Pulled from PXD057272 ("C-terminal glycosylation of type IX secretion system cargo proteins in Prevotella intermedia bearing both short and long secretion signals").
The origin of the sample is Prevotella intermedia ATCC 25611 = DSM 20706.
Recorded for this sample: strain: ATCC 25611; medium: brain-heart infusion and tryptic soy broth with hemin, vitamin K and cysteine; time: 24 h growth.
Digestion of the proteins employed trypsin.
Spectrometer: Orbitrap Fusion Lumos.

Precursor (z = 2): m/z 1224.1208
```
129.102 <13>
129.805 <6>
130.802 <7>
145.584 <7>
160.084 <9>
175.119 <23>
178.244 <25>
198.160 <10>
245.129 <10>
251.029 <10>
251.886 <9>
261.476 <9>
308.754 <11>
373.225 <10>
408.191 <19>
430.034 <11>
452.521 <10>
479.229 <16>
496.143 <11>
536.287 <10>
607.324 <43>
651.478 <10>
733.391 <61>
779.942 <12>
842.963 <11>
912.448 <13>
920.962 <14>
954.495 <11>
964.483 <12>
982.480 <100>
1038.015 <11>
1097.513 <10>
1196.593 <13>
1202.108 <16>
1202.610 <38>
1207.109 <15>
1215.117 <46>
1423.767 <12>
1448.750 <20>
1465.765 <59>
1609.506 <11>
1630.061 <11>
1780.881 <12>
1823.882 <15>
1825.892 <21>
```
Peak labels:
175.119	y1 +R
1097.513	y10
1196.593	y11 +V
920.962	y16^2
1038.015	y18^2 +YA
373.225	b3 +KPF
536.287	b4 +Y
607.324	b5 +A
982.480	b8 +PYD
1465.765	b12
733.391	b12^2
954.495	b17^2
964.483	y9-18
1823.882	y16-17
912.448	y16-17^2
1448.750	b12-17
198.160	a2
1215.117	precursor-18^2
245.129	PF internal
408.191	PFY internal
479.229	PFYA internal
Sequence: KPFYAPYDIRVDAAQTATYTR (confidence 90%)
Mods: none | Formula: C112H167N29O33 | Precursor mass error: -0.4 ppm | Matched intensity: 63%